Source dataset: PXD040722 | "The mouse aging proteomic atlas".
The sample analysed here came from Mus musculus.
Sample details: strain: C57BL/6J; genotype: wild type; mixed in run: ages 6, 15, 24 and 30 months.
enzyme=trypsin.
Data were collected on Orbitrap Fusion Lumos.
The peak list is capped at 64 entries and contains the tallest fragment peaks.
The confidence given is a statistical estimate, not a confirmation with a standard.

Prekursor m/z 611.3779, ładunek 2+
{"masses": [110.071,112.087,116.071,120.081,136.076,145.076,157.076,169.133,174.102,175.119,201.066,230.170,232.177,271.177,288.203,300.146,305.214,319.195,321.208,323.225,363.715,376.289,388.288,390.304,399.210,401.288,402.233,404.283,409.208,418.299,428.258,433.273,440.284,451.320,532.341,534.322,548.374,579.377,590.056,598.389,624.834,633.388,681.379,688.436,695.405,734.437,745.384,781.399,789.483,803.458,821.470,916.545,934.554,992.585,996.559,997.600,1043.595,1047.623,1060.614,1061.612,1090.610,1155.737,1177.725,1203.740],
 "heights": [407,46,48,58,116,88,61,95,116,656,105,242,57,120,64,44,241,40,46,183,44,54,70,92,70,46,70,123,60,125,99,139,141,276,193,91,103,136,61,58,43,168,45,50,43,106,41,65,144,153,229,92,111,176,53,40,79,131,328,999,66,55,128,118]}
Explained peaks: {"immonium R-NH3": 112.09, "y1": 175.12, "y2-NH3": 271.18, "y2": 288.20, "whole tag": 305.21, "y3": 401.29, "b1": 433.27, "b2": 534.32, "b3": 633.39, "y6": 688.44, "b4": 734.44, "y7": 789.48, "b5-H2O": 803.46, "b5": 821.47, "b6-H2O": 916.55, "b6": 934.55}
Matches: {"(+304.21)-QTVTSLLR": 0.99}
Modified residues: a TMTpro tag on the N-terminus; Chemical formula: C47[13C]7H97N13[15N]2O16; Calculated monoisotopic mass: 1220.7413 Da; Mass error: -0.1 ppm; Matched intensity: 29%; Bond coverage: 7 of 7; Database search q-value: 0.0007; Taxon: Mus musculus; Residues whose order the peaks leave open: none